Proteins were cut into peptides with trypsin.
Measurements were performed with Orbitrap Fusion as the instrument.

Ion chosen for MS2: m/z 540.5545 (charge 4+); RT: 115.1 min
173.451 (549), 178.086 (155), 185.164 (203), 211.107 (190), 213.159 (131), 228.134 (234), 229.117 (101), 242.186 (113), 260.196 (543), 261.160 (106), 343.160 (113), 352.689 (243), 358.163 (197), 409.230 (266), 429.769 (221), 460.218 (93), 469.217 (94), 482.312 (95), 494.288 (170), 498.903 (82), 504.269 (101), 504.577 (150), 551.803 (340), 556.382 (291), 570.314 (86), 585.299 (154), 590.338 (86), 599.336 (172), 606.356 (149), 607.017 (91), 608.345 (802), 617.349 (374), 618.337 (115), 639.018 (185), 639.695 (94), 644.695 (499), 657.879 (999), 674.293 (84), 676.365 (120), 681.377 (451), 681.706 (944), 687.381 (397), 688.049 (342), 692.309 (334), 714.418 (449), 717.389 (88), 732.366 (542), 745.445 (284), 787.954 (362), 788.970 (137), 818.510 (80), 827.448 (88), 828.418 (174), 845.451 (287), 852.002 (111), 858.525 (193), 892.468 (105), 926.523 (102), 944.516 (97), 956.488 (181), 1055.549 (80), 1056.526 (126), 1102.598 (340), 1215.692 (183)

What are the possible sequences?
1. VQDNKFIVLDELKLDEIK [high]

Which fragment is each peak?
657.879	y11^2
608.345	y10^2
260.196	y2
732.366	b6
644.695	y16^3
714.418	y12^2
687.381	y17^3
617.349	y5
787.954	y13^2
551.803	y9^2
1102.598	y9
845.451	b7
745.445	y6
228.134	b2
429.769	y7^2
185.164	int(IV-28)
358.163	int(LDE)
858.525	y7
211.107	b2-17
1215.692	y10
828.418	b7-17
599.336	y5-18
494.288	y8^2
585.299	b5
606.356	y15^3
213.159	int(IV)
343.160	b3
242.186	y2-18
852.002	y14^2
261.160	int(FI)
504.269	y4
229.117	int(LD)
944.516	b8

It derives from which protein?
Large ribosomal subunit protein uL4 (rplD, A0A3E2V9L1, Enterocloster citroniae), residues 118 to 135.